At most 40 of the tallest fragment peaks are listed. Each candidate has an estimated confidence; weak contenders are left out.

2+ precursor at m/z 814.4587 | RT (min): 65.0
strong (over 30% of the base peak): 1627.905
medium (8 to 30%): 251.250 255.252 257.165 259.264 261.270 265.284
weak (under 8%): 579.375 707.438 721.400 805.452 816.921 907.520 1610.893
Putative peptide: [+304.2071]-DSLTAEQQK[+304.2071]
ID confidence: 90%
Mods: a TMTpro tag on the N-terminus and a TMTpro tag on K9; Matched intensity: 44%; Backbone bonds with an ion: 3 of 8; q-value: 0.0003; Residues whose order the peaks leave open: D1-T4, A5-E6, Q8-K9
What each peak is: y2 579.375, y3 707.438, y5 907.520, b4 721.400, parent-H2O²⁺ 805.452, parent 1627.905

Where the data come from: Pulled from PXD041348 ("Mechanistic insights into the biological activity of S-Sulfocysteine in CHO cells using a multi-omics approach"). Organism(s): Cricetulus griseus. Experimental condition: run type: fraction series; strain: CHO-K1 GS; material: cells; extract: tryptic peptides, high pH reversed-phase fraction; fraction: fraction 1. The enzyme used for digestion was trypsin. Instrument for these spectra: timsTOF Pro.